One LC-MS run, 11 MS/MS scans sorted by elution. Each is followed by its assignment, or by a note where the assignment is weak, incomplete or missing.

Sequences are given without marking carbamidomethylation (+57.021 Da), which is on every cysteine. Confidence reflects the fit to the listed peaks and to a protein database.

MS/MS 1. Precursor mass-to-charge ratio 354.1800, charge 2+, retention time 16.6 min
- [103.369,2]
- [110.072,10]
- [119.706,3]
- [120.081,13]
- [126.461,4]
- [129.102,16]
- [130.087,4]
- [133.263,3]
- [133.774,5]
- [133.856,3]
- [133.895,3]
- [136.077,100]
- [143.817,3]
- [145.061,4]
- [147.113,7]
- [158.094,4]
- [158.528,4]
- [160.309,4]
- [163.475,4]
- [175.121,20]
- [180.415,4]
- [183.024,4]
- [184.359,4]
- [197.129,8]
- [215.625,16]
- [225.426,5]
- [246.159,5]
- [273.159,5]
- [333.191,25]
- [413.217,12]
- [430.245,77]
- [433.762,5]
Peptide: GGYPSAR, probability 0.90
Precursor neutral mass: 706.345 Da
Peak identities:
- [103.369,2] ?
- [110.072,10] ?
- [119.706,3] ?
- [120.081,13] ?
- [126.461,4] ?
- [129.102,16] ?
- [130.087,4] ?
- [133.263,3] ?
- [133.774,5] ?
- [133.856,3] ?
- [133.895,3] ?
- [136.077,100] imm(Y)
- [143.817,3] ?
- [145.061,4] ?
- [147.113,7] ?
- [158.094,4] y1-NH3
- [158.528,4] ?
- [160.309,4] ?
- [163.475,4] ?
- [175.121,20] y1
- [180.415,4] ?
- [183.024,4] ?
- [184.359,4] ?
- [197.129,8] ?
- [215.625,16] y4++
- [225.426,5] ?
- [246.159,5] y2
- [273.159,5] ?
- [333.191,25] y3
- [413.217,12] y4-NH3
- [430.245,77] y4
- [433.762,5] ?

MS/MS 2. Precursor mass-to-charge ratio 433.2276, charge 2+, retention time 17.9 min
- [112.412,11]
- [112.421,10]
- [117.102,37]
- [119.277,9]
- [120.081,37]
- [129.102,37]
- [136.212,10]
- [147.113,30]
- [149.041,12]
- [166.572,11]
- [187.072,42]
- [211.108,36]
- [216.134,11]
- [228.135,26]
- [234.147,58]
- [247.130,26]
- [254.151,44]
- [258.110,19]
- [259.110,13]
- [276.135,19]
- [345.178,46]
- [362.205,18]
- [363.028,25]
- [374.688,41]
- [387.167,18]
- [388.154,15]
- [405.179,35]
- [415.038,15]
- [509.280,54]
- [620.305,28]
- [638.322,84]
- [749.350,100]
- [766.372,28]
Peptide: VQEFQSK, probability 0.99
Precursor neutral mass: 864.441 Da
Peak identities:
- [112.412,11] ?
- [112.421,10] ?
- [117.102,37] ?
- [119.277,9] ?
- [120.081,37] imm(F)
- [129.102,37] y1-H2O
- [136.212,10] ?
- [147.113,30] y1
- [149.041,12] ?
- [166.572,11] ?
- [187.072,42] ?
- [211.108,36] b2-NH3
- [216.134,11] y2-H2O
- [228.135,26] b2
- [234.147,58] y2
- [247.130,26] ?
- [254.151,44] ?
- [258.110,19] int QE
- [259.110,13] ?
- [276.135,19] int FQ
- [345.178,46] y3-NH3
- [362.205,18] y3
- [363.028,25] ?
- [374.688,41] y6-H2O++
- [387.167,18] int QEF-H2O
- [388.154,15] ?
- [405.179,35] int QEF
- [415.038,15] ?
- [509.280,54] y4
- [620.305,28] y5-H2O
- [638.322,84] y5
- [749.350,100] y6-NH3
- [766.372,28] y6

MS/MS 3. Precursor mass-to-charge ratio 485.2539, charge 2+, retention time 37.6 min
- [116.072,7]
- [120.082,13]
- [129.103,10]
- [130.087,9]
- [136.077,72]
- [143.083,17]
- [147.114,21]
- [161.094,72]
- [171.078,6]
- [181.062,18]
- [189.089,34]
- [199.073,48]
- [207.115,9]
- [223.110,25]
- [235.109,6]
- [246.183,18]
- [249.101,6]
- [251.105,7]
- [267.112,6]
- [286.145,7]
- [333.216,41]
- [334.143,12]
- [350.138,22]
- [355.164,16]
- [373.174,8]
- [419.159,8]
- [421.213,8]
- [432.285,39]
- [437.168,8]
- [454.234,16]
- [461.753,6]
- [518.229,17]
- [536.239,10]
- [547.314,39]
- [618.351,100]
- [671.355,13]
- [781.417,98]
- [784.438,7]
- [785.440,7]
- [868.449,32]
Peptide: TSYADVSVK, probability 0.99
Precursor neutral mass: 968.493 Da
Peak identities:
- [116.072,7] ?
- [120.082,13] ?
- [129.103,10] y1-H2O
- [130.087,9] y1-NH3
- [136.077,72] imm(Y)
- [143.083,17] ?
- [147.114,21] y1
- [161.094,72] a2
- [171.078,6] b2-H2O
- [181.062,18] ?
- [189.089,34] b2
- [199.073,48] ?
- [207.115,9] int YA-CO
- [223.110,25] int SY-CO
- [235.109,6] int YA
- [246.183,18] y2
- [249.101,6] ?
- [251.105,7] int SY
- [267.112,6] ?
- [286.145,7] int ADV
- [333.216,41] y3
- [334.143,12] b3-H2O
- [350.138,22] int YAD
- [355.164,16] ?
- [373.174,8] int ADVS
- [419.159,8] ?
- [421.213,8] ?
- [432.285,39] y4
- [437.168,8] int SYAD
- [454.234,16] ?
- [461.753,6] ?
- [518.229,17] ?
- [536.239,10] ?
- [547.314,39] y5
- [618.351,100] y6
- [671.355,13] ?
- [781.417,98] y7
- [784.438,7] ?
- [785.440,7] ?
- [868.449,32] y8

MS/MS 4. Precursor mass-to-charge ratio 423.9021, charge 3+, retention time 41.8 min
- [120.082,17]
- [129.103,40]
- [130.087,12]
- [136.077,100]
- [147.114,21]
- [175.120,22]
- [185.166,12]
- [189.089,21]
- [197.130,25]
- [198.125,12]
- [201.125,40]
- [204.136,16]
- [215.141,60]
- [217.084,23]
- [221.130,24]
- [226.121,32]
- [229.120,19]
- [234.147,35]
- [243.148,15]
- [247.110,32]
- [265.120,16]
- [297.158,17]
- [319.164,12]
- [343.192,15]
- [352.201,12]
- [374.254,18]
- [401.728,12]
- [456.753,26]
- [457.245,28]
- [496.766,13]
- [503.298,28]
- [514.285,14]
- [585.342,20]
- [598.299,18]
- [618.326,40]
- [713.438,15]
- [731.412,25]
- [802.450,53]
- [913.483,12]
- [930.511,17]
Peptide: ELPQALDEAKR, probability 0.99
Precursor neutral mass: 1268.684 Da
Peak identities:
- [120.082,17] ?
- [129.103,40] ?
- [130.087,12] ?
- [136.077,100] ?
- [147.114,21] ?
- [175.120,22] y1
- [185.166,12] ?
- [189.089,21] ?
- [197.130,25] ?
- [198.125,12] ?
- [201.125,40] ?
- [204.136,16] ?
- [215.141,60] a2
- [217.084,23] ?
- [221.130,24] ?
- [226.121,32] ?
- [229.120,19] ?
- [234.147,35] ?
- [243.148,15] y4-H2O++
- [247.110,32] ?
- [265.120,16] ?
- [297.158,17] int PQA
- [319.164,12] ?
- [343.192,15] y9+++
- [352.201,12] ?
- [374.254,18] y3
- [401.728,12] y7++
- [456.753,26] y8-H2O++
- [457.245,28] y8-NH3++
- [496.766,13] ?
- [503.298,28] y4
- [514.285,14] y9++
- [585.342,20] ?
- [598.299,18] ?
- [618.326,40] y5
- [713.438,15] ?
- [731.412,25] y6
- [802.450,53] y7
- [913.483,12] y8-NH3
- [930.511,17] y8

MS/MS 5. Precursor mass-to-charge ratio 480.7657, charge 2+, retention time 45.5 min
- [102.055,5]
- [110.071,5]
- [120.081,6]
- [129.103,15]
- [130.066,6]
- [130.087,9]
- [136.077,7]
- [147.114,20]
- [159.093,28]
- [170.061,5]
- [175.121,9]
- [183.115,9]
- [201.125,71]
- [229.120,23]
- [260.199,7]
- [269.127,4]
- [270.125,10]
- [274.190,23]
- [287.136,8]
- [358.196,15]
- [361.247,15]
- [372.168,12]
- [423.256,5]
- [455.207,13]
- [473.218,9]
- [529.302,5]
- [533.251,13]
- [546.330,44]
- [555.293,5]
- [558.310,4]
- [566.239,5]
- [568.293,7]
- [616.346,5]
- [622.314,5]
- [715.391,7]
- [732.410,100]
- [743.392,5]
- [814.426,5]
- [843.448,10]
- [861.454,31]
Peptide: VEWGQTIK, probability 0.99
Precursor neutral mass: 959.517 Da
Peak identities:
- [102.055,5] imm(E)
- [110.071,5] ?
- [120.081,6] ?
- [129.103,15] y1-H2O
- [130.066,6] ?
- [130.087,9] y1-NH3
- [136.077,7] ?
- [147.114,20] y1
- [159.093,28] imm(W)
- [170.061,5] ?
- [175.121,9] ?
- [183.115,9] ?
- [201.125,71] a2
- [229.120,23] b2
- [260.199,7] y2
- [269.127,4] int GQT-H2O
- [270.125,10] ?
- [274.190,23] ?
- [287.136,8] int GQT
- [358.196,15] y6-NH3++
- [361.247,15] y3
- [372.168,12] int WGQ
- [423.256,5] ?
- [455.207,13] ?
- [473.218,9] int WGQT
- [529.302,5] y5-NH3
- [533.251,13] ?
- [546.330,44] y5
- [555.293,5] ?
- [558.310,4] ?
- [566.239,5] ?
- [568.293,7] ?
- [616.346,5] ?
- [622.314,5] ?
- [715.391,7] ?
- [732.410,100] y6
- [743.392,5] ?
- [814.426,5] ?
- [843.448,10] y7-H2O
- [861.454,31] y7

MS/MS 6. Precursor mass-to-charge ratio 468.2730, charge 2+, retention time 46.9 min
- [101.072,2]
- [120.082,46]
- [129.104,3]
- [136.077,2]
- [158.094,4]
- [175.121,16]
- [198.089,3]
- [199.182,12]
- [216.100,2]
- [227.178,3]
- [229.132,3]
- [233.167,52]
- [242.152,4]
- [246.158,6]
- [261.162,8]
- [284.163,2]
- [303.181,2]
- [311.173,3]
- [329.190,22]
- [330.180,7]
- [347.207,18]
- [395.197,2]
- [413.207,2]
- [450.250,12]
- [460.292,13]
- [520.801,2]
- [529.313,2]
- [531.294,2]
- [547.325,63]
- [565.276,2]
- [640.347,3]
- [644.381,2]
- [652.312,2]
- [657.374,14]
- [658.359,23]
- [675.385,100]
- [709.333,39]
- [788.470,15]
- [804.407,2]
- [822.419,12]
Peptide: FLQSITAR, probability 0.99
Precursor neutral mass: 934.531 Da
Peak identities:
- [101.072,2] imm(Q)
- [120.082,46] imm(F)
- [129.104,3] ?
- [136.077,2] ?
- [158.094,4] y1-NH3
- [175.121,16] y1
- [198.089,3] int QS-H2O
- [199.182,12] ?
- [216.100,2] int QS
- [227.178,3] ?
- [229.132,3] y2-NH3
- [233.167,52] a2
- [242.152,4] int LQ
- [246.158,6] y2
- [261.162,8] b2
- [284.163,2] ?
- [303.181,2] ?
- [311.173,3] ?
- [329.190,22] ?
- [330.180,7] y3-NH3
- [347.207,18] y3
- [395.197,2] ?
- [413.207,2] ?
- [450.250,12] ?
- [460.292,13] y4
- [520.801,2] ?
- [529.313,2] y5-H2O
- [531.294,2] ?
- [547.325,63] y5
- [565.276,2] ?
- [640.347,3] ?
- [644.381,2] ?
- [652.312,2] ?
- [657.374,14] y6-H2O
- [658.359,23] y6-NH3
- [675.385,100] y6
- [709.333,39] ?
- [788.470,15] y7
- [804.407,2] ?
- [822.419,12] ?

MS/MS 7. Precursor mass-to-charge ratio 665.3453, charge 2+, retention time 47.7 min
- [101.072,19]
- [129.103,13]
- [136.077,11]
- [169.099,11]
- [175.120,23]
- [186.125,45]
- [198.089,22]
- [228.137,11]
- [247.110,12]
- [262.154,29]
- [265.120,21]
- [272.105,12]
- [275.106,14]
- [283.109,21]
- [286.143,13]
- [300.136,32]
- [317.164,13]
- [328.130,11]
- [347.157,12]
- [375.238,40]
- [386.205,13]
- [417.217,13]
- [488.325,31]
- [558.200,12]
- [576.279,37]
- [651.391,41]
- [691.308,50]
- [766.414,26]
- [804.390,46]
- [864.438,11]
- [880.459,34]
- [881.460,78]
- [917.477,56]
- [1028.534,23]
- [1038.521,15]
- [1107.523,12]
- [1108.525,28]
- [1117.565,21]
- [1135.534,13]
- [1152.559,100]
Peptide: NVNEQLEDLQK, probability 0.60; alternatively something else, probability 0.40
Precursor neutral mass: 1328.676 Da
Peak identities:
- [101.072,19] imm(Q)
- [129.103,13] y1-H2O
- [136.077,11] ?
- [169.099,11] ?
- [175.120,23] ?
- [186.125,45] a2
- [198.089,22] ?
- [228.137,11] ?
- [247.110,12] ?
- [262.154,29] ?
- [265.120,21] ?
- [272.105,12] ?
- [275.106,14] ?
- [283.109,21] ?
- [286.143,13] ?
- [300.136,32] ?
- [317.164,13] ?
- [328.130,11] ?
- [347.157,12] ?
- [375.238,40] ?
- [386.205,13] ?
- [417.217,13] ?
- [488.325,31] ?
- [558.200,12] ?
- [576.279,37] ?
- [651.391,41] ?
- [691.308,50] ?
- [766.414,26] ?
- [804.390,46] ?
- [864.438,11] ?
- [880.459,34] ?
- [881.460,78] ?
- [917.477,56] ?
- [1028.534,23] ?
- [1038.521,15] ?
- [1107.523,12] ?
- [1108.525,28] ?
- [1117.565,21] ?
- [1135.534,13] ?
- [1152.559,100] ?

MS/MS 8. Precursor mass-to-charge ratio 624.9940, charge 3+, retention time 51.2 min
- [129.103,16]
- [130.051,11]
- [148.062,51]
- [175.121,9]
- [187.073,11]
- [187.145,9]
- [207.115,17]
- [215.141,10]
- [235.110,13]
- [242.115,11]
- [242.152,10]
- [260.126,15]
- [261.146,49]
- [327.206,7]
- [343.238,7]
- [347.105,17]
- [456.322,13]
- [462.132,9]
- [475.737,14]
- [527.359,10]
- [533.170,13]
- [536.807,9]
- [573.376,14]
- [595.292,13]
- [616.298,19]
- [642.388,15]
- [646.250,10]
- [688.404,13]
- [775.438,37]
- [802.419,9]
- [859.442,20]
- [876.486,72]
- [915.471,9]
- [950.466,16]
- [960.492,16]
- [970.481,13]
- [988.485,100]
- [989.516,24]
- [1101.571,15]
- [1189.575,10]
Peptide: IQLIDTPESSDINKDGK, probability 0.60; alternatively something else, probability 0.40
Precursor neutral mass: 1871.960 Da
Peak identities:
- [129.103,16] y1-H2O
- [130.051,11] ?
- [148.062,51] ?
- [175.121,9] ?
- [187.073,11] ?
- [187.145,9] ?
- [207.115,17] ?
- [215.141,10] ?
- [235.110,13] ?
- [242.115,11] ?
- [242.152,10] b2
- [260.126,15] ?
- [261.146,49] ?
- [327.206,7] ?
- [343.238,7] ?
- [347.105,17] ?
- [456.322,13] ?
- [462.132,9] ?
- [475.737,14] ?
- [527.359,10] ?
- [533.170,13] ?
- [536.807,9] ?
- [573.376,14] ?
- [595.292,13] y11++
- [616.298,19] ?
- [642.388,15] ?
- [646.250,10] ?
- [688.404,13] ?
- [775.438,37] ?
- [802.419,9] ?
- [859.442,20] ?
- [876.486,72] ?
- [915.471,9] ?
- [950.466,16] ?
- [960.492,16] ?
- [970.481,13] ?
- [988.485,100] ?
- [989.516,24] ?
- [1101.571,15] ?
- [1189.575,10] y11

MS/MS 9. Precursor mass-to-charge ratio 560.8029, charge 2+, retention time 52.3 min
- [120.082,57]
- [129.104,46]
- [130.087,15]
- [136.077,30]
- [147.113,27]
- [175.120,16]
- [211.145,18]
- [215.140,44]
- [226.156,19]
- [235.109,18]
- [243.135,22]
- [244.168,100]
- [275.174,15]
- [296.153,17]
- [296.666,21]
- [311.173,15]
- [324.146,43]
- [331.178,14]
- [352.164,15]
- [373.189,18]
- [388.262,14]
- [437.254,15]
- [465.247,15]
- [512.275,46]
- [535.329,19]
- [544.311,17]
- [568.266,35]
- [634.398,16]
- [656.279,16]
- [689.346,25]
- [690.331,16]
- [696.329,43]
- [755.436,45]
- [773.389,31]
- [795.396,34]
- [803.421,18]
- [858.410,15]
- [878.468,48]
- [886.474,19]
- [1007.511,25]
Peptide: IEEDVFIQK, probability 0.99
Precursor neutral mass: 1119.591 Da
Peak identities:
- [120.082,57] imm(F)
- [129.104,46] y1-H2O
- [130.087,15] y1-NH3
- [136.077,30] ?
- [147.113,27] y1
- [175.120,16] ?
- [211.145,18] ?
- [215.140,44] a2
- [226.156,19] ?
- [235.109,18] ?
- [243.135,22] b2
- [244.168,100] ?
- [275.174,15] y2
- [296.153,17] ?
- [296.666,21] ?
- [311.173,15] ?
- [324.146,43] ?
- [331.178,14] ?
- [352.164,15] ?
- [373.189,18] ?
- [388.262,14] y3
- [437.254,15] ?
- [465.247,15] ?
- [512.275,46] ?
- [535.329,19] y4
- [544.311,17] ?
- [568.266,35] b5-H2O
- [634.398,16] y5
- [656.279,16] ?
- [689.346,25] ?
- [690.331,16] ?
- [696.329,43] ?
- [755.436,45] ?
- [773.389,31] ?
- [795.396,34] ?
- [803.421,18] ?
- [858.410,15] ?
- [878.468,48] y7
- [886.474,19] ?
- [1007.511,25] y8

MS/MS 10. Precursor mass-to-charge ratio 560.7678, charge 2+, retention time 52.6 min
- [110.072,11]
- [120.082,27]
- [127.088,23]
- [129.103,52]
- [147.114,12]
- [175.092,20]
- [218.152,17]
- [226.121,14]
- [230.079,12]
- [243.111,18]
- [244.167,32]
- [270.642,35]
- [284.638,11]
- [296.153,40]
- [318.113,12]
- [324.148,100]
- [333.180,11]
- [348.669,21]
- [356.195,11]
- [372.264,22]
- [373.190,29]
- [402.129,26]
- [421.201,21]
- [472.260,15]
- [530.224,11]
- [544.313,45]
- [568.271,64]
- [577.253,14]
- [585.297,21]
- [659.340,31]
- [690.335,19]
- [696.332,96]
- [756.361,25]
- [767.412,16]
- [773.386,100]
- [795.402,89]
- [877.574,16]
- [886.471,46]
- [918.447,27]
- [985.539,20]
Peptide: AMDLLDEEGK, probability 0.90
Precursor neutral mass: 1119.521 Da
Peak identities:
- [110.072,11] ?
- [120.082,27] ?
- [127.088,23] ?
- [129.103,52] y1-H2O
- [147.114,12] y1
- [175.092,20] a2
- [218.152,17] ?
- [226.121,14] ?
- [230.079,12] ?
- [243.111,18] ?
- [244.167,32] ?
- [270.642,35] ?
- [284.638,11] ?
- [296.153,40] ?
- [318.113,12] b3
- [324.148,100] ?
- [333.180,11] y3
- [348.669,21] ?
- [356.195,11] ?
- [372.264,22] ?
- [373.190,29] ?
- [402.129,26] ?
- [421.201,21] ?
- [472.260,15] ?
- [530.224,11] ?
- [544.313,45] ?
- [568.271,64] ?
- [577.253,14] y5
- [585.297,21] ?
- [659.340,31] ?
- [690.335,19] y6
- [696.332,96] ?
- [756.361,25] ?
- [767.412,16] ?
- [773.386,100] ?
- [795.402,89] ?
- [877.574,16] ?
- [886.471,46] ?
- [918.447,27] y8
- [985.539,20] ?

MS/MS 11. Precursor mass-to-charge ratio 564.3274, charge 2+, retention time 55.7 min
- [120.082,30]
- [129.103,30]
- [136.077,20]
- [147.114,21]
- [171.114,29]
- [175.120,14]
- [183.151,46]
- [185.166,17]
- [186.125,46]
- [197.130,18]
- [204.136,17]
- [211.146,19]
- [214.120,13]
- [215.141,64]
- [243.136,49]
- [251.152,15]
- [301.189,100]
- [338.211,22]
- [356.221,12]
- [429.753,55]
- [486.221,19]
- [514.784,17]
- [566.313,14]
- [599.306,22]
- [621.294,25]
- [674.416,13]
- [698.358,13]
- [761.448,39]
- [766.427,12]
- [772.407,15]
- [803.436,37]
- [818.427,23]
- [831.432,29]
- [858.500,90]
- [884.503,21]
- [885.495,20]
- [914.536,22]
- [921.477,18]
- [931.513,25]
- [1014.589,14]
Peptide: NVELINLANK, probability 0.60; alternatively something else, probability 0.40
Precursor neutral mass: 1126.640 Da
Peak identities:
- [120.082,30] ?
- [129.103,30] y1-H2O
- [136.077,20] ?
- [147.114,21] y1
- [171.114,29] ?
- [175.120,14] ?
- [183.151,46] ?
- [185.166,17] ?
- [186.125,46] a2
- [197.130,18] ?
- [204.136,17] ?
- [211.146,19] ?
- [214.120,13] b2
- [215.141,64] ?
- [243.136,49] ?
- [251.152,15] ?
- [301.189,100] ?
- [338.211,22] ?
- [356.221,12] ?
- [429.753,55] ?
- [486.221,19] ?
- [514.784,17] ?
- [566.313,14] ?
- [599.306,22] ?
- [621.294,25] ?
- [674.416,13] ?
- [698.358,13] ?
- [761.448,39] ?
- [766.427,12] ?
- [772.407,15] ?
- [803.436,37] ?
- [818.427,23] ?
- [831.432,29] ?
- [858.500,90] ?
- [884.503,21] ?
- [885.495,20] ?
- [914.536,22] y8
- [921.477,18] ?
- [931.513,25] ?
- [1014.589,14] ?

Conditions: Protein digestion was performed with trypsin. Run on Orbitrap Fusion Lumos, fragmented with HCD.